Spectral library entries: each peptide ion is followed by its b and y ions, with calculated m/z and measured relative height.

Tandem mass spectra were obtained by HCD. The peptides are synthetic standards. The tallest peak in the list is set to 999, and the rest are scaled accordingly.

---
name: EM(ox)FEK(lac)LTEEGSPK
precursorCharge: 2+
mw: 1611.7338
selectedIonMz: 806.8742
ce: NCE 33
mass_to_charge: [147.1128, 244.1656, 277.0853, 331.1976, 388.2191, 424.1537, 517.2617, 646.3043, 747.3519, 860.4360, 1060.5521, 1189.5947, 1336.6631]
int: [251, 645, 337, 303, 224, 130, 238, 311, 988, 999, 674, 302, 561]
ion: ["y1", "y2", "b2", "y3", "y4", "b3", "y5", "y6", "y7", "y8", "y9", "y10", "y11"]

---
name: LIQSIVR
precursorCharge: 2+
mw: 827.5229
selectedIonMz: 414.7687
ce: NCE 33
mass_to_charge: [175.1190, 227.1754, 274.1874, 387.2714, 474.3035, 602.3621, 715.4461]
int: [307, 111, 76, 68, 371, 999, 163]
ion: ["y1", "b2", "y2", "y3", "y4", "y5", "y6"]

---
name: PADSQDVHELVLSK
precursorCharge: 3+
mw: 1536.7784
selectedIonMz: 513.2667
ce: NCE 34
mass_to_charge: [147.1128, 169.0972, 234.1448, 284.1241, 347.2289, 371.1561, 413.2451, 425.6881, 446.2973, 462.7793, 490.2094, 499.2147, 520.2928, 546.7515, 559.3813, 584.3220, 596.2856, 614.2416, 627.8381, 685.3515, 688.4240, 713.3101, 720.8701, 825.4828, 850.3690, 924.5513, 979.4116, 1039.5782, 1092.4956, 1191.5641]
int: [683, 405, 999, 326, 571, 80, 414, 266, 129, 179, 988, 100, 46, 471, 270, 44, 106, 454, 183, 214, 464, 103, 215, 477, 45, 125, 110, 170, 82, 57]
ion: ["y1", "b2", "y2", "b3", "y3", "b4", "y7 2+", "b8 2+", "y4", "y8 2+", "b9 2+", "b5", "y9 2+", "b10 2+", "y5", "y10 2+", "b11 2+", "b6", "y11 2+", "y12 2+", "y6", "b7", "y13 2+", "y7", "b8", "y8", "b9", "y9", "b10", "b11"]

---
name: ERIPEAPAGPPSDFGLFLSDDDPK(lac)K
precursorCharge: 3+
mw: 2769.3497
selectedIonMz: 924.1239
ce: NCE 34
mass_to_charge: [147.1128, 286.1510, 347.2289, 397.2138, 399.2350, 444.2816, 461.2431, 509.7694, 559.3086, 625.3192, 625.3304, 674.3356, 696.3675, 761.3702, 789.3625, 817.9123, 864.4574, 876.3945, 891.4465, 921.4789, 925.4464, 989.4756, 989.4786, 1018.5316, 1136.5470, 1202.6165, 1249.6311, 1306.6525, 1317.6433, 1453.7209, 1521.7333, 1568.7479, 1634.8173, 1752.8326]
int: [194, 91, 209, 50, 113, 999, 79, 35, 141, 217, 217, 107, 351, 116, 126, 63, 269, 557, 50, 732, 66, 454, 454, 29, 408, 65, 79, 189, 179, 98, 107, 35, 71, 73]
ion: ["y1", "b2", "y2", "b7 2+", "b3", "y3", "b9 2+", "b10 2+", "y4", "y10 2+", "b5", "y5", "b6", "b15 2+", "y6", "b16 2+", "b8", "y7", "b17 2+", "b9", "y16 2+", "y18 2+", "y8", "b10", "y9", "b12", "y10", "y11", "b13", "y12", "b15", "y13", "b16", "y15"]

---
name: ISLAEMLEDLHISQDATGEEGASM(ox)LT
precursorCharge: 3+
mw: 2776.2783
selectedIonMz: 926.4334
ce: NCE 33
mass_to_charge: [120.0655, 201.1234, 233.1496, 314.2074, 380.1850, 385.2445, 467.2170, 514.2871, 538.2542, 645.3276, 724.3182, 758.4117, 848.4166, 853.3608, 883.9351, 1002.4812, 1252.6241, 1365.7083, 1452.7402, 1695.8258]
int: [89, 999, 451, 425, 151, 160, 123, 79, 637, 179, 150, 138, 125, 210, 121, 144, 305, 121, 102, 159]
ion: ["y1", "b2", "y2", "b3", "y3", "b4", "y4", "b5", "y5", "b6", "y7", "b7", "b15 2+", "y8", "b16 2+", "b9", "b11", "b12", "b13", "b15"]

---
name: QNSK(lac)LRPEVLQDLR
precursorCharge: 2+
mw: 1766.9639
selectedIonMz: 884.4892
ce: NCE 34
mass_to_charge: [175.1190, 243.1088, 288.2030, 330.1408, 644.3726, 743.4410, 799.4421, 969.5364, 1025.5375, 1237.6899, 1238.7216, 1480.7754]
int: [248, 22, 999, 21, 23, 23, 36, 140, 23, 37, 22, 542]
ion: ["y1", "b2", "y2", "b3", "y5", "y6", "b6", "y8", "b8", "b10", "y10", "b12"]

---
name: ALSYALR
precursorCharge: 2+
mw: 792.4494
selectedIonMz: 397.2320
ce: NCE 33
mass_to_charge: [175.1190, 185.1284, 272.1605, 288.2030, 359.2401, 435.2238, 522.3035, 609.3355, 722.4196]
int: [404, 189, 19, 65, 209, 16, 193, 999, 35]
ion: ["y1", "b2", "b3", "y2", "y3", "b4", "y4", "y5", "y6"]

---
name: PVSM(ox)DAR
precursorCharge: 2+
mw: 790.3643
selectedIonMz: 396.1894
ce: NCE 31
mass_to_charge: [175.1190, 197.1284, 246.1561, 254.6128, 284.1605, 298.1288, 347.6631, 361.1830, 431.1959, 508.2184, 546.2228, 595.2504, 694.3188]
int: [72, 381, 678, 3, 67, 23, 20, 21, 8, 48, 101, 999, 308]
ion: ["y1", "b2", "y2", "y4 2+", "b3", "y5 2+", "y6 2+", "y3", "b4", "y4", "b5", "y5", "y6"]

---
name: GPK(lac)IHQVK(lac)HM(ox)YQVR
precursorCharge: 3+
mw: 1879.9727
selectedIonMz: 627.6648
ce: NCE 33
mass_to_charge: [155.0815, 175.1190, 274.1874, 355.1976, 367.2032, 402.2459, 425.2054, 468.2816, 516.7955, 525.2635, 565.3093, 585.3250, 605.3406, 638.8270, 658.8427, 707.3564, 712.3447, 733.3992, 763.8984, 832.4676, 849.4036, 863.9565, 1032.5836, 1049.5197, 1148.5881, 1276.6466]
int: [115, 318, 39, 999, 108, 50, 130, 80, 45, 65, 358, 191, 127, 98, 67, 578, 263, 104, 321, 369, 258, 207, 149, 128, 98, 69]
ion: ["b2", "y1", "y2", "b3", "b6 2+", "y3", "y6 2+", "b4", "b8 2+", "y7 2+", "y4", "b9 2+", "b5", "y9 2+", "b10 2+", "y10 2+", "y5", "b6", "y11 2+", "b7", "y6", "y12 2+", "b8", "y7", "y8", "y9"]